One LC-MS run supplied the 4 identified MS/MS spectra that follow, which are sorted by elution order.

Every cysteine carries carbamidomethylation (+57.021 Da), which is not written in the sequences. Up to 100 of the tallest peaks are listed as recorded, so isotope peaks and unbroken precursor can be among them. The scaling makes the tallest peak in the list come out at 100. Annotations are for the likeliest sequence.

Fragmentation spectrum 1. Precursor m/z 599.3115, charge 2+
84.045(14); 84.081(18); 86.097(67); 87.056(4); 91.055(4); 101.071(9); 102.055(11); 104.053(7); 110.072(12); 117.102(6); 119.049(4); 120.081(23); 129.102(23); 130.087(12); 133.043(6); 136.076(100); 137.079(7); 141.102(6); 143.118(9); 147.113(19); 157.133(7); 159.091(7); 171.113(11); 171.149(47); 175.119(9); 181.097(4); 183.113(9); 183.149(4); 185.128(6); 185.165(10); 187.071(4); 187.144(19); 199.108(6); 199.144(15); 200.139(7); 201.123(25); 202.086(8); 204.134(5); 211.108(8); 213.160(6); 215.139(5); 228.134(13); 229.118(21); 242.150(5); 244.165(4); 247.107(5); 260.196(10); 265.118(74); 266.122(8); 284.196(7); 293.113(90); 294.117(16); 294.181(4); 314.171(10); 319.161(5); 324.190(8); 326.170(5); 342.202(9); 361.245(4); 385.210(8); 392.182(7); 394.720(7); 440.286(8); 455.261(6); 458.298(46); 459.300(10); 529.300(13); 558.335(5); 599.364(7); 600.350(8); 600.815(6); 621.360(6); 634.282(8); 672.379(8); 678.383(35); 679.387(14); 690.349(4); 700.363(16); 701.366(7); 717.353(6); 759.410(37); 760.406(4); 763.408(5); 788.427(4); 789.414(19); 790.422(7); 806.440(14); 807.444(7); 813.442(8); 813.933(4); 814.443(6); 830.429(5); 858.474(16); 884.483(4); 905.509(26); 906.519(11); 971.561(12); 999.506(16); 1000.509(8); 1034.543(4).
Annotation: y1 +K = 147.11, y2 +L = 260.20, y3 +T = 361.25, y4 +P = 458.30, y5 +Y = 621.36, y6 +G = 678.38, y7 +Q = 806.44, y8 +V = 905.51, y9 +E = 1034.54, b2 +YE = 293.11, b3 +V = 392.18, y1-H2O = 129.10, y1-NH3 = 130.09, y4-H2O = 440.29, y7-H2O = 788.43, y7-NH3 = 789.41, y7-H2O^2 = 394.72, a2 = 265.12, internal PT-CO = 171.11, internal PT-H2O = 181.10, internal TL-CO = 187.14, internal PT = 199.11, internal VQ-CO = 200.14, internal EV-CO = 201.12, internal EV-H2O = 211.11, internal TL = 215.14, internal VQ = 228.13, internal EV = 229.12, imm. E-H2O = 84.05, imm. K-NH3 = 84.08, imm. L/I = 86.10, imm. Q = 101.07, imm. E = 102.06, imm. Y = 136.08, imm. Y isotope = 137.08, a2 isotope = 266.12, b2 isotope = 294.12, y4 isotope = 459.30, y6 isotope = 679.39, y7-NH3 isotope = 790.42, y7 isotope = 807.44, y8 isotope = 906.52
Best hit: YEVQGYPTLK, confident

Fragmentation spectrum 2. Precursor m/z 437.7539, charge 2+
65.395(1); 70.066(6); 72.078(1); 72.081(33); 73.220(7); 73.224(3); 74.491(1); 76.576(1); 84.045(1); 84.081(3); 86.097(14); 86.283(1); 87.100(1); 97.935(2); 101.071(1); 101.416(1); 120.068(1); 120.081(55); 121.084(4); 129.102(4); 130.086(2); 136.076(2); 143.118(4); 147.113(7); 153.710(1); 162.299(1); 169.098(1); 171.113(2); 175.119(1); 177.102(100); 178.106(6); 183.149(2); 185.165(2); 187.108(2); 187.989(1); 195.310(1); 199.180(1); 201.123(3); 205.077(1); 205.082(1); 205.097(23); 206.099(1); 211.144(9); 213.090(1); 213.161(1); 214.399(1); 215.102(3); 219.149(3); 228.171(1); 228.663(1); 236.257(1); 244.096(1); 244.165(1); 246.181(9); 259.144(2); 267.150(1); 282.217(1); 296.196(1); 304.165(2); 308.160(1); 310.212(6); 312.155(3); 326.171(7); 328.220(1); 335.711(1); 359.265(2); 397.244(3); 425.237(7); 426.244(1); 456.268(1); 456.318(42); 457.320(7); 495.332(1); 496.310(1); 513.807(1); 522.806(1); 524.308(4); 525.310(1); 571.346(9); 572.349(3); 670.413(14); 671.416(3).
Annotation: y1 +K = 147.11, y2 +V = 246.18, y3 +L = 359.27, y4 +P = 456.32, y4^2 = 228.66, y5 +D = 571.35, y6 +V = 670.41, y6^2 = 335.71, b2 +GF = 205.10, b3 +V = 304.17, y1-H2O = 129.10, y1-NH3 = 130.09, y2-H2O = 228.17, a2 = 177.10, internal PL-CO = 183.15, internal LV-CO = 185.17, internal VD-CO = 187.11, internal PL = 211.14, internal LV = 213.16, internal VD = 215.10, internal PLV = 310.21, internal VDP = 312.16, internal DPL = 326.17, internal VDPL = 425.24, imm. P = 70.07, imm. V = 72.08, imm. K-NH3 = 84.08, imm. L/I = 86.10, imm. F = 120.08, imm. L/I isotope = 87.10, imm. F isotope = 121.08, a2 isotope = 178.11, b2 isotope = 206.10, internal VDPL isotope = 426.24, y4 isotope = 457.32, y5 isotope = 572.35, y6 isotope = 671.42
Best hit: GFVDPLVK, confident

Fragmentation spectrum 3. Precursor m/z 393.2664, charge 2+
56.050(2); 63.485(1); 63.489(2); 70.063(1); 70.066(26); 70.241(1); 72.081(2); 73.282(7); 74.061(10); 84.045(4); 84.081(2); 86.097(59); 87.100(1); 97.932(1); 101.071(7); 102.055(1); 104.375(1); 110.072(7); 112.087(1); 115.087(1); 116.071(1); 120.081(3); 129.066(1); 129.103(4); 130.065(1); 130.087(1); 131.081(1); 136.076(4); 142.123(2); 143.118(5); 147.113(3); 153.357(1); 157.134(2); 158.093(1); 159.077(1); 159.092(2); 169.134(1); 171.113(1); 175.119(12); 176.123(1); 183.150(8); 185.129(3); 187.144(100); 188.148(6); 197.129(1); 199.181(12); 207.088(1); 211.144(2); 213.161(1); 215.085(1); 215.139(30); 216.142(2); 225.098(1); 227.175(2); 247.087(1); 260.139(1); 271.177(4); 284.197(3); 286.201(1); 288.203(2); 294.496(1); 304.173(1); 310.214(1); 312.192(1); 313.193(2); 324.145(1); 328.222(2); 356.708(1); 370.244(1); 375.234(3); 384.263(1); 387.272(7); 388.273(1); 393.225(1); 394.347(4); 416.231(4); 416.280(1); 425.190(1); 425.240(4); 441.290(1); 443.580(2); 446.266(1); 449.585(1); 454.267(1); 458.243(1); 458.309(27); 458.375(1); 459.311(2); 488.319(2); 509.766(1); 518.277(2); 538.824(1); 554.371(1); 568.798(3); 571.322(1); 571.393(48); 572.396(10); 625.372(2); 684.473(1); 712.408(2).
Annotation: y1 +R = 175.12, y2 +L = 288.20, y3 +V = 387.27, y4 +A = 458.31, y5 +L = 571.39, y5^2 = 286.20, y6 +L = 684.47, b2 +TL = 215.14, b3 +L = 328.22, y1-NH3 = 158.09, y2-NH3 = 271.18, y3-NH3 = 370.24, y5-NH3 = 554.37, b2-H2O = 197.13, b3-H2O = 310.21, a1 = 74.06, a2 = 187.14, precursor-H2O^2 = 384.26, internal AV-CO = 143.12, internal LA-CO = 157.13, internal AV = 171.11, internal LA = 185.13, internal LL-CO = 199.18, internal VL = 213.16, internal LL = 227.18, internal LAV = 284.20, imm. V = 72.08, imm. L/I = 86.10, imm. R-NH3 = 112.09, imm. L/I isotope = 87.10, y1 isotope = 176.12, a2 isotope = 188.15, b2 isotope = 216.14, y3 isotope = 388.27, y4 isotope = 459.31, y5 isotope = 572.40
Best hit: TLLAVLR, confident

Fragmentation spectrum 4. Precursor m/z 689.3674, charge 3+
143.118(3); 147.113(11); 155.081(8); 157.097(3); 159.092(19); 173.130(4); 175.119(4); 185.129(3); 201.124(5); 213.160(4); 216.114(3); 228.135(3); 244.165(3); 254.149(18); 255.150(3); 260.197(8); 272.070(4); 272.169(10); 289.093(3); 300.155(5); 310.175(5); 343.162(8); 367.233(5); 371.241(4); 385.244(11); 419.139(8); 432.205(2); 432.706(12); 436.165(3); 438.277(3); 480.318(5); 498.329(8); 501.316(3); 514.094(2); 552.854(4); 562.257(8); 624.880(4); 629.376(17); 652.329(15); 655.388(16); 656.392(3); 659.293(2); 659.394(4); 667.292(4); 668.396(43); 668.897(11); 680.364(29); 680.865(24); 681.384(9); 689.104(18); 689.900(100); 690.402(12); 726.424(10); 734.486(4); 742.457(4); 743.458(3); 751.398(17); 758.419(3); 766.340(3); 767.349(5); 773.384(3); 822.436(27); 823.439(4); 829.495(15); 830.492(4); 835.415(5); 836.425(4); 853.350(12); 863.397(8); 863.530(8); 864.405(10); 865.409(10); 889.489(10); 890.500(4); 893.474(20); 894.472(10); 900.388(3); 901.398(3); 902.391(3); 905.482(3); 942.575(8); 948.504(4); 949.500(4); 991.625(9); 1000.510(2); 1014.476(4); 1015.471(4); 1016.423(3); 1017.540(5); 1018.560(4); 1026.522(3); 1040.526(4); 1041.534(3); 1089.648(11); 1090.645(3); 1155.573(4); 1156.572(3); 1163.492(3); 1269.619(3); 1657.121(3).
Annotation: y1 +K = 147.11, y2 +Y = 310.18, y5 +NEV = 652.33, y6 +V = 751.40, y7 +A = 822.44, y8 +A = 893.47, y10 +DF = 1155.57, y11 +N = 1269.62, b4 = 385.24, b5 +L = 498.33, b2-H2O = 155.08, b3-H2O = 254.15, b4-H2O = 367.23, b5-H2O = 480.32, a3 = 244.17, internal LAD = 300.16, internal DIN = 343.16, b3-H2O isotope = 255.15, y7 isotope = 823.44, y8 isotope = 894.47, y10 isotope = 1156.57
Best hit: ATVLLADINDFAAVNEVYK, confident

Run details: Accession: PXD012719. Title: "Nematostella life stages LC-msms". Derived from Nematostella vectensis. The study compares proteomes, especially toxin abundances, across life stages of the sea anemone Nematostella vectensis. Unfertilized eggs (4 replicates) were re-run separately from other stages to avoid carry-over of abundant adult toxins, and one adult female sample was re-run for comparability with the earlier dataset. Proteins were digested with trypsin. Peptides were fragmented with HCD and the spectra were recorded on Q Exactive.